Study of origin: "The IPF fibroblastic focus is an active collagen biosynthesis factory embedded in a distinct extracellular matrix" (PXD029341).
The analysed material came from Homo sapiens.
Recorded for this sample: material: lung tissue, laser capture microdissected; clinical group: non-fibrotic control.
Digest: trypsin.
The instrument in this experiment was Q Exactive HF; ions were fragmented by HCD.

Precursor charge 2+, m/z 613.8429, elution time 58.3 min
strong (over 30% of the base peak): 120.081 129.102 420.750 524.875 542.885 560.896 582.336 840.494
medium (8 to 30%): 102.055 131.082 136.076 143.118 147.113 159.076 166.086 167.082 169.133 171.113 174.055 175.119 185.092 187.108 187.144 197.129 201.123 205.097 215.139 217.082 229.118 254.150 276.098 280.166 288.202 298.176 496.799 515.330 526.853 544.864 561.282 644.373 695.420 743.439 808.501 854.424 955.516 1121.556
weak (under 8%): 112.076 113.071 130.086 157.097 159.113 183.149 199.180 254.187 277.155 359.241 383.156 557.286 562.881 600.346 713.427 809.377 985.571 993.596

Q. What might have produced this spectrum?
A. GTLDPVEK[+27.9949]ALR
Confidence: 0.90

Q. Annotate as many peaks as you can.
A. 840.49 y7, 420.75 y7++, 175.12 y1, 644.37 y5, 159.08 b2, 955.52 y8, 254.15 b3-H2O, 743.44 y6, 515.33 y4, 131.08 a2, 288.20 y2, 102.06 imm(E), 359.24 y3

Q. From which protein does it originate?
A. Heat shock cognate 71 kDa protein (HSPA8, P11142), residues 312 to 322.